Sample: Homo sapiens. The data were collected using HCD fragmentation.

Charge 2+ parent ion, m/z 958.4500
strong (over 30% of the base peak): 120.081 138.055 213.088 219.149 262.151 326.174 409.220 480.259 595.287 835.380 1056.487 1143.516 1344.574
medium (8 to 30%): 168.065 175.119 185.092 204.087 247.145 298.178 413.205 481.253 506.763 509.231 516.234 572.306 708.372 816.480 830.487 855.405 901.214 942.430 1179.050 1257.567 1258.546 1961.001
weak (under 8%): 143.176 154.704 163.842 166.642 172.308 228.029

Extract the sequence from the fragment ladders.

With m/z 958.4500 and charge 2+, the precursor has a neutral mass of 1914.885 Da.

The y ions, taken from the C-terminus, build up from water plus a proton (19.018):
y1 175.119: +156.101 = R
y2 262.151: +87.032 = S
y3 409.220: +147.069 = F
y4 480.259: +71.039 = A
y5 595.287: +115.028 = D
y6 708.372: +113.085 = L/I
y7 855.405: +147.033 = M(+15.99)
y8 942.430: +87.025 = S
y9 1056.487: +114.057 = N
y10 1143.516: +87.029 = S
y11 1257.567: +114.051 = N
Subtract the last y ion from the whole peptide (MH+): 658.33 = residues left unassigned

b series, N-terminal residue first, counted from a proton (1.007):
b2 247.145: +246.138 = maybe F + V; order not shown
b 572.306: +325.161 = residues left unassigned

From b 572.306, y 1257.567 and the neutral mass: 87.03 = S

Together the steps give <246.138><325.161>SNSNSM(ox)LDAFSR, with each open stretch written as its mass. Any L could be I.

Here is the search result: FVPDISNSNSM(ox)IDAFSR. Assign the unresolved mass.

- FV: calculated 246.137, observed 246.138
- PDI: calculated 325.164, observed 325.161
Calculated mass 1914.878 Da; observed 1914.885 Da.

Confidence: confident
Peak assignments:
- 175.119: y1+
- 262.151: y2+
- 409.220: y3+
- 480.259: y4+
- 595.287: y5+
- 708.372: y6+
- 855.405: y7+
- 942.430: y8+
- 1056.487: y9+
- 1143.516: y10+
- 1257.567: y11+
- 1344.574: y12+
- 835.380: y15++
- 247.145: b2+
- 572.306: b5+
- 219.149: a2+
- 185.092: int. PD-CO
- 213.088: int. PD
- 326.174: int. PDI
- 413.205: int. PDIS
- 120.081: imm F